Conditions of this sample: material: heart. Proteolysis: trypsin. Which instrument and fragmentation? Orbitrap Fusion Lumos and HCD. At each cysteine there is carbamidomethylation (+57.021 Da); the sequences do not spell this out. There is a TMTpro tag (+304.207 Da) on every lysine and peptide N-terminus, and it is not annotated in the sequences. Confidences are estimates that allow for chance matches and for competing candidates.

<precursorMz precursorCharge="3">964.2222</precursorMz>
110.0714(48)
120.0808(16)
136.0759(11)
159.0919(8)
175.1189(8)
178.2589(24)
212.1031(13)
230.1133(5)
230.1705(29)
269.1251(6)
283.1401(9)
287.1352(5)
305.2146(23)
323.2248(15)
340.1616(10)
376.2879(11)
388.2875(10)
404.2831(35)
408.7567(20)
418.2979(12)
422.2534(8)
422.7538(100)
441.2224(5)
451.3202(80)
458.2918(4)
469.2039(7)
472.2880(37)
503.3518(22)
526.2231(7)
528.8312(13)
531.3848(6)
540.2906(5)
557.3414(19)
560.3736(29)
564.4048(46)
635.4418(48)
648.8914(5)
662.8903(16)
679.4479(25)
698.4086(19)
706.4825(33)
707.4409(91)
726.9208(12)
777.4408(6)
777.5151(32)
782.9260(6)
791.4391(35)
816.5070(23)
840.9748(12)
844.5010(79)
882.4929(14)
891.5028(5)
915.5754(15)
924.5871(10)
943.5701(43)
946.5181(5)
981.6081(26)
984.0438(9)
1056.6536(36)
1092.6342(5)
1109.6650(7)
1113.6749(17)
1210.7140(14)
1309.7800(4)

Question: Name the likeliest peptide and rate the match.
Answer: VVGFHVLGPNAGEVTQGFAAALK 99%

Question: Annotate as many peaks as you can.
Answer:
mz,ion
110.0714,Imm-H
120.0808,Imm-F
212.1031,int PN
230.1133,int TQ
269.1251,int GPN
283.1401,int PNA
287.1352,int TQG
305.2146,intact tag
340.1616,int GPNA
376.2879,a1
404.2831,b1
422.7538,b5++
441.2224,int VGFH
451.3202,y1
469.2039,int PNAGE
472.2880,b6++
503.3518,b2
528.8312,b7++
557.3414,b8++
560.3736,b3
564.4048,y2
635.4418,y3
662.8903,b10++
679.4479,a4
698.4086,b11++
706.4825,y4
707.4409,b4
726.9208,b12++
777.5151,y5
782.9260,b13-NH3++
791.4391,b13++
816.5070,a5
840.9748,b14++
844.5010,b5
882.4929,b15-H2O++
891.5028,b15++
915.5754,a6
924.5871,y6
943.5701,b6
946.5181,b16-H2O++
981.6081,y7
984.0438,b17++
1056.6536,b7
1092.6342,y8-NH3
1109.6650,y8
1113.6749,b8
1309.7800,y10

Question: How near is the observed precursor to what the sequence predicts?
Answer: The m/z should be 964.2193 in theory, so the error is +3.0 ppm.